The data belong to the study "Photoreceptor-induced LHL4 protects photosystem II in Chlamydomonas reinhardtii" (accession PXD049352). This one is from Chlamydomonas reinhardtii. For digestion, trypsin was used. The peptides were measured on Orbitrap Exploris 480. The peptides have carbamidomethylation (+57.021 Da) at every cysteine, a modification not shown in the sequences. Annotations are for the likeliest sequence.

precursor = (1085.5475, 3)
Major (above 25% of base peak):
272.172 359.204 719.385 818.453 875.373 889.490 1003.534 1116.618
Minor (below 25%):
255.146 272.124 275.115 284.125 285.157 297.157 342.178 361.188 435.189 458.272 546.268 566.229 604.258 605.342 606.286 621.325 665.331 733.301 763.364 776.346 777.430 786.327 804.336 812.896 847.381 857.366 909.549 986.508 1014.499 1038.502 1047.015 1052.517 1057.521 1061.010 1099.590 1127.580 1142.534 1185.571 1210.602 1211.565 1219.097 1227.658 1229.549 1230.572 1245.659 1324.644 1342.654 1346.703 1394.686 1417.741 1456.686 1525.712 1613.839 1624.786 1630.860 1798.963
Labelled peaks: 272.172 (y2), 359.204 (y3), 458.272 (y4), 605.342 (y5), 719.385 (y6), 818.453 (y7), 889.490 (y8), 1003.534 (y9), 1116.618 (y10), 1245.659 (y11), 1346.703 (y12), 1417.741 (y13), 1630.860 (y16), 1798.963 (y18), 272.124 (b3), 435.189 (b4), 566.229 (b5), 804.336 (b7), 875.373 (b8), 1142.534 (b11), 1342.654 (b13), 1456.686 (b14), 1525.712 (b15), 763.364 (b15^2), 1624.786 (b16), 812.896 (b16^2), 1219.097 (b25^2), 255.146 (y2-NH3), 342.178 (y3-NH3), 986.508 (y9-NH3), 1099.590 (y10-NH3), 1227.658 (y11-H2O), 1613.839 (y16-NH3), 786.327 (b7-H2O), 857.366 (b8-H2O), 1211.565 (b12-H2O), 606.286 (b12-H2O^2), 1324.644 (b13-H2O), 1061.010 (b22-H2O^2), 776.346 (a7), 847.381 (a8), 285.157 (internal NAV), 297.157 (internal LNS(-18.01)), 361.188 (internal VNF)
Candidate sequences:
1) AAEYMTHAPLGSLNS(-18.01)VGGVATEINAVNFVSPR [0.90]
Formula: C143H224N40O45S; Intensity explained: 89%; Bond coverage: 22 of 31; Source protein: Photosystem II CP43 reaction center protein (psbC, P10898); Position in protein: 380-411; Species: Chlamydomonas reinhardtii; Precursor neutral mass: 3253.621 Da; Residues whose order the peaks leave open: A1-E3, T6-H7, P9-G11, S12-L13, G17-V19, P31-R32